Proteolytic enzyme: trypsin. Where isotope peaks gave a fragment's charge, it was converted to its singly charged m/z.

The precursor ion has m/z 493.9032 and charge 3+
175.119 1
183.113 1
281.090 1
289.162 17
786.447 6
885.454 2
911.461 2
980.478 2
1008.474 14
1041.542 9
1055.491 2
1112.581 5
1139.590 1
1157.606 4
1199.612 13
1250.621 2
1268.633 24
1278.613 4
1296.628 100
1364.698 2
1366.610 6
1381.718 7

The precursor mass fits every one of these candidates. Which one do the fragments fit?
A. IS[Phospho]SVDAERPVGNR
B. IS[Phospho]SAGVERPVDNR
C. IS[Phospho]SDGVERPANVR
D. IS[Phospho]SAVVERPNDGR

The answer is B. Counting the matched b and y ions gives 6 for A, 8 for B, 5 for C and 6 for D.

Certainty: 98%
Peak assignments:
1268.633	y12-98
289.162	y2
1199.612	y11
1041.542	y9
1366.610	y12
1112.581	y10
885.454	y7
281.090	b2
183.113	b2-98
175.119	y1